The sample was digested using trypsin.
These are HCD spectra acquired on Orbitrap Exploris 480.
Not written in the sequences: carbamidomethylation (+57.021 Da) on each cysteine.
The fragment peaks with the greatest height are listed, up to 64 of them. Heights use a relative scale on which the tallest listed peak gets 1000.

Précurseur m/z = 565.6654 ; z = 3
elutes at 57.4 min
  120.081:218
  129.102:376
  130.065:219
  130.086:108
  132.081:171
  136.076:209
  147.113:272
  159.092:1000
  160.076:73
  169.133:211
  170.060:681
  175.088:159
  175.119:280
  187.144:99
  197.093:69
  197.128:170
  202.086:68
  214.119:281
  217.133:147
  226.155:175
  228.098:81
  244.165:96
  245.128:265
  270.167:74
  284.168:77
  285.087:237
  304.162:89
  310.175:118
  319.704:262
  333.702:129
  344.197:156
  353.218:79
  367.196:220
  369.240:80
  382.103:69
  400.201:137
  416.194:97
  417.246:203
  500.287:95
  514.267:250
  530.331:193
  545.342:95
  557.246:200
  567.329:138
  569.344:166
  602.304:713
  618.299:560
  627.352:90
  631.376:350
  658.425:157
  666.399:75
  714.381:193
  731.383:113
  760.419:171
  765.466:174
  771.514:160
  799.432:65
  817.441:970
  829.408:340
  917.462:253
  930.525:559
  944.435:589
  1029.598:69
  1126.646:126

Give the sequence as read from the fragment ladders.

For precursor m/z 565.6654 and charge 3+: neutral mass 1693.974 Da.

Start at 19.018 (water plus a proton) and follow the y series from the C-terminus:
y1 175.119: +156.101 = R
y2 304.162: +129.043 = E
y3 417.246: +113.084 = L/I
y4 530.331: +113.085 = L/I
y5 631.376: +101.045 = T
y6 760.419: +129.043 = E
y7 817.441: +57.022 = G
y8 930.525: +113.084 = L/I
y9 1029.598: +99.073 = V
y10 1126.646: +97.048 = P
How far from the last y ion to MH+? 568.34 = a gap that this step does not resolve

The b-ion series, read from the N-terminus, with a start of 1.007 (one proton):
b2 226.155: +225.148 = a gap that may be K + P (this step gives no order)
b? 569.344: +343.189 = a gap that this step does not resolve
b? 666.399: +97.055 = P
b? 765.466: +99.067 = V

Together the steps give <225.148><343.189>PVLGETLLER, with each open stretch written as its mass. I and L are not distinguished.

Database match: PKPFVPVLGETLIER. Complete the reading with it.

The gap of 225.148 is PK, calculated 225.148.
The gap of 343.189 is PFV, calculated 343.190.
Its calculated mass is 1693.977 Da, and the precursor gives 1693.974.

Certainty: 99%
Peaks accounted for: y7 at 817.441, y8 at 930.525, y5 at 631.376, y1 at 175.119, immonium F at 120.081, y3 at 417.246, y4 at 530.331, b2 at 226.155, b7 at 765.466, y6 at 760.419, b5 at 569.344, PFV internal at 344.197, b6++ at 333.702, y10 at 1126.646, y2 at 304.162, b6 at 666.399, y9 at 1029.598, y7-H2O at 799.432